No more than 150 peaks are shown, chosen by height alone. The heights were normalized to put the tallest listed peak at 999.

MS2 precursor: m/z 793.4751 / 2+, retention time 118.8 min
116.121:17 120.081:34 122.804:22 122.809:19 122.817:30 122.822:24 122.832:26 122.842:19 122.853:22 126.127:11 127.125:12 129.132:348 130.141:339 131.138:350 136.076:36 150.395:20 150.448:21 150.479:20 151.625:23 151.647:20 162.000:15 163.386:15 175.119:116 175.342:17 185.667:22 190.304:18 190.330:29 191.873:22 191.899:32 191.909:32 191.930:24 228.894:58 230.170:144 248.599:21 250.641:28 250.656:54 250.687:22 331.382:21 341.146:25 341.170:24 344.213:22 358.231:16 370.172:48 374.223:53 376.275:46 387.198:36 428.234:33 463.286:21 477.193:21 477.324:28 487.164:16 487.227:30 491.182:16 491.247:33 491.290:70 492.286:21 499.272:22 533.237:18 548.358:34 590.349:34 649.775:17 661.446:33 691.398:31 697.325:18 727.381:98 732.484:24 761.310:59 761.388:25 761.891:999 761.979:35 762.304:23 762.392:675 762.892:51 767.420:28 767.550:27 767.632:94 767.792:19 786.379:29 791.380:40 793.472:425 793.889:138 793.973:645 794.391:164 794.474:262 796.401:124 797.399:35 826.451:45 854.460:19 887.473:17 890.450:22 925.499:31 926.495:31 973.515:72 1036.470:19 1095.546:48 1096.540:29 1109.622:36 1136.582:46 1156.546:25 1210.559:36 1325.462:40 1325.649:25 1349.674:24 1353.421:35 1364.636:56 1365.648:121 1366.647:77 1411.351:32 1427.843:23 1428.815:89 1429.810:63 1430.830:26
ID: (tmt)-GGFVTYALATK(tmt)
Confidence in the match: highly likely, 90%
PTMs: a TMT 6/10/11-plex tag on the N-terminus and a TMT 6/10/11-plex tag on K11
Formula: C69[13C]8H122N14[15N]2O19
Matched intensity: 38%
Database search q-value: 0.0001
Neutral mass: 1584.936 Da
Residues whose order the peaks leave open: G1-G2, F3-V4
Assignments:
- imm. F, 120.081
- reporter, 126.127
- reporter, 127.125
- reporter, 129.132
- reporter, 130.141
- reporter, 131.138
- imm. Y, 136.076
- tag ion, 230.170
- b2, 344.213
- y5-NH3++, 358.231
- y1, 376.275
- a3, 463.286
- y2, 477.324
- y3, 548.358
- b4, 590.349
- y4, 661.446
- b5, 691.398
- y5, 732.484
- p++, 793.472
- p++ isotope, 793.973
- p++ 2nd isotope, 794.474
- b6, 854.460
- b7, 925.499
- b7 isotope, 926.495
- b9, 1109.622

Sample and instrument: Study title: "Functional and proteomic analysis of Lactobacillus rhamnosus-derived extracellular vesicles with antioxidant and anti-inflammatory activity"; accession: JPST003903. This sample is of Lacticaseibacillus rhamnosus origin. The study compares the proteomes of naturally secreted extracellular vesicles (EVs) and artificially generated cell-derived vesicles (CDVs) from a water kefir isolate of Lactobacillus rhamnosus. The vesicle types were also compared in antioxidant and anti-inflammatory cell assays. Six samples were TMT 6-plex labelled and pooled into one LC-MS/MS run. For digestion, trypsin was used. The peptide ions were fragmented by HCD.